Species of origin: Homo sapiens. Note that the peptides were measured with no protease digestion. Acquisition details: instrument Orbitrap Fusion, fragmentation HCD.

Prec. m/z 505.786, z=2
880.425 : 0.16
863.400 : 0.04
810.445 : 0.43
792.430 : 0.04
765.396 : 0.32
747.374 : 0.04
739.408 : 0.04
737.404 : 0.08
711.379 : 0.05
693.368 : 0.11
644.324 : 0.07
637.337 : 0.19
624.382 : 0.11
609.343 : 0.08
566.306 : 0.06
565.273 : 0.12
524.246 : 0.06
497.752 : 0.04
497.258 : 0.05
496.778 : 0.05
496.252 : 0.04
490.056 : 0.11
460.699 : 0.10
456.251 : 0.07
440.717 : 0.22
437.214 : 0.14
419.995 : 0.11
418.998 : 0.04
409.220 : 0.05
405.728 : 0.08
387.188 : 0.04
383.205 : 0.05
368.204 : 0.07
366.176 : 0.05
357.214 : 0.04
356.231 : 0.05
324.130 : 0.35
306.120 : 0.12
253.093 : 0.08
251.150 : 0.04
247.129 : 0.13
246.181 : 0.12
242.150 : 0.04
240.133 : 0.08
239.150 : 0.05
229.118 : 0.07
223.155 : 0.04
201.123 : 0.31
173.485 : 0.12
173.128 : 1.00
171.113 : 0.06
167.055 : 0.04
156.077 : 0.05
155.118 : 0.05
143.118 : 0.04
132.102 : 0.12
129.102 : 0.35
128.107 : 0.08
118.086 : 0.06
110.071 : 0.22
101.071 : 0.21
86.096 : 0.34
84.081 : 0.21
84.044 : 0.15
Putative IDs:
1. TVADHIQKV (very high, 99%)
Molecular formula: C44H75N13O14
Monoisotopic mass: 1009.5556 Da
Intensity explained: 63%
Source protein: Coatomer subunit gamma-1 (COPG1, Q9Y678)
Measured neutral mass: 1009.557 Da
Residues whose order the peaks leave open: T1-V2
What each peak is: {"84.044": "imm. Q-NH3", "84.081": "imm. K-NH3", "86.096": "imm. L/I", "101.071": "imm. Q", "110.071": "imm. H", "118.086": "y1", "143.118": "internal VA-CO", "171.113": "internal VA", "173.128": "a2", "201.123": "b2", "223.155": "internal HI-CO", "242.150": "internal IQ", "246.181": "y2", "251.150": "internal HI", "253.093": "internal DH", "324.130": "internal ADH", "356.231": "y3-H2O", "357.214": "y3-NH3", "366.176": "internal DHI", "387.188": "b4", "405.728": "y7++", "437.214": "internal ADHI", "496.252": "a5", "496.778": "precursor-H2O++", "524.246": "b5", "624.382": "y5", "637.337": "b6", "739.408": "y6", "747.374": "b7-H2O", "765.396": "b7", "792.430": "y7-H2O", "810.445": "y7"}
Probable second peptide in the scan: NPRPTAQDL (2+), giving y1 132.102, y2 247.129, b3 368.204, b5 566.306, y6 644.324, b8 880.425